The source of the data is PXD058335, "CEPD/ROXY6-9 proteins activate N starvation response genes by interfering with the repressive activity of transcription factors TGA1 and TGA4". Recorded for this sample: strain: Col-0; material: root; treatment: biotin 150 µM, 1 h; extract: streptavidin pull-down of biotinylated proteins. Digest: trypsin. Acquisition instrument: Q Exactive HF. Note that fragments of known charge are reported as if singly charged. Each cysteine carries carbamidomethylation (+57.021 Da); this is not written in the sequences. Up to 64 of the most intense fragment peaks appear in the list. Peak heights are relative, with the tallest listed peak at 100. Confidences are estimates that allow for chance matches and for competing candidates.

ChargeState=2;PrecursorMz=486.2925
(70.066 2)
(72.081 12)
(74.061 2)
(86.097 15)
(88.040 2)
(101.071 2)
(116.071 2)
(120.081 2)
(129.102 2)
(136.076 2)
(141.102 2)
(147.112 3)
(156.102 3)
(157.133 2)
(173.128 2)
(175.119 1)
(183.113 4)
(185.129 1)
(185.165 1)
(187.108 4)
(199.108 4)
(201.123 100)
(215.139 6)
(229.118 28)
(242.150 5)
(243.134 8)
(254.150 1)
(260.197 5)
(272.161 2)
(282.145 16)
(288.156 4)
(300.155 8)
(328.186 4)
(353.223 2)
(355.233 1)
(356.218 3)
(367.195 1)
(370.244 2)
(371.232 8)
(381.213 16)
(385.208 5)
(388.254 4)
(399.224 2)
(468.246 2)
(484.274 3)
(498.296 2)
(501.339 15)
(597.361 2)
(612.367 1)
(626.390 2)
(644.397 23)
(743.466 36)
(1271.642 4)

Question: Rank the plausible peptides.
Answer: DIVE(me)LQLK 90%

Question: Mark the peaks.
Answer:
- V immonium, 72.081
- L/I immonium, 86.097
- a1, 88.040
- Q immonium, 101.071
- y1-H2O, 129.102
- y1, 147.112
- a2, 201.123
- int(VE(me)-CO), 215.139
- b2, 229.118
- int(LQ), 242.150
- int(VE(me)), 243.134
- y2, 260.197
- b3, 328.186
- int(LQL), 355.233
- int(IVE(me)), 356.218
- int(E(me)LQ-H2O), 367.195
- y3-H2O, 370.244
- y3-NH3, 371.232
- int(E(me)LQ), 385.208
- y3, 388.254
- int(VE(me)LQ), 484.274
- int(E(me)LQL), 498.296
- y4, 501.339
- y5-H2O, 626.390
- y5, 644.397
- y6, 743.466